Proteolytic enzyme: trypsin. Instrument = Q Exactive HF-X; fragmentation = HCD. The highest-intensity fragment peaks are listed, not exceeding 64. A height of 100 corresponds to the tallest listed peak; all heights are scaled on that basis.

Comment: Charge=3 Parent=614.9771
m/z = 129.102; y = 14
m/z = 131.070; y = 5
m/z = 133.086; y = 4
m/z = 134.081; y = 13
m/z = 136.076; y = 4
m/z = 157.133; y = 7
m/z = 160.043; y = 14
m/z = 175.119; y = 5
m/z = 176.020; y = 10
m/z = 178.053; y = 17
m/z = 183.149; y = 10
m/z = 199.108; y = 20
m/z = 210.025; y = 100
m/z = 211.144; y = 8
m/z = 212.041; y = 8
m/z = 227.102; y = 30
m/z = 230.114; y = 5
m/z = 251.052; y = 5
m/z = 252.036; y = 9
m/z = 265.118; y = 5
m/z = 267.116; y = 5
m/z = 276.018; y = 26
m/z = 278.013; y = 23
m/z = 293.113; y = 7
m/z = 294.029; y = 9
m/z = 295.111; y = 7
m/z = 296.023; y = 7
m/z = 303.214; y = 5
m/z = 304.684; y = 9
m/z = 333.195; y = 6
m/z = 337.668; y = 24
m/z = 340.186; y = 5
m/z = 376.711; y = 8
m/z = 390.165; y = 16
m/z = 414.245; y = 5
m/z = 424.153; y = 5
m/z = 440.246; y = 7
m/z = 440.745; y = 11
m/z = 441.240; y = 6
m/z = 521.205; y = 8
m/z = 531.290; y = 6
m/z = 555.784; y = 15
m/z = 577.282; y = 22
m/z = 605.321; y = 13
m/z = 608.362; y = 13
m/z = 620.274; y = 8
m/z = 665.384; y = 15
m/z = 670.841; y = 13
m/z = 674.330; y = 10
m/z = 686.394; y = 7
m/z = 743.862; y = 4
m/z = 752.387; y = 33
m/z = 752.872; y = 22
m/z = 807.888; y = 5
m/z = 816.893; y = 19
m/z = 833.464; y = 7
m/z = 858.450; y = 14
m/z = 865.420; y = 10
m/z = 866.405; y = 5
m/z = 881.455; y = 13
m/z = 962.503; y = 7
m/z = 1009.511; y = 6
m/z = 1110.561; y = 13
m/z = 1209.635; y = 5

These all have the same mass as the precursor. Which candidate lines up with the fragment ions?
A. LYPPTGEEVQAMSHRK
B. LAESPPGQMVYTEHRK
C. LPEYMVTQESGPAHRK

(C)

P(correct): 99%
Fragment annotation: y1-H2O at 129.102 | imm. Y at 136.076 | a2 at 183.149 | b2 at 211.144 | y2 at 303.214 | y5²⁺ at 304.684 | y6²⁺ at 333.195 | b3 at 340.186 | y7²⁺ at 376.711 | internal-PEY at 390.165 | internal-EYM at 424.153 | internal-PEYM at 521.205 | y10²⁺ at 555.784 | y15³⁺ at 577.282 | y11²⁺ at 605.321 | y5 at 608.362 | internal-PEYMV at 620.274 | y6 at 665.384 | y12²⁺ at 670.841 | y13-NH3²⁺ at 743.862 | y14-H2O²⁺ at 807.888 | y14²⁺ at 816.893 | y15²⁺ at 865.420 | y8 at 881.455 | y9 at 1009.511 | y10 at 1110.561 | y11 at 1209.635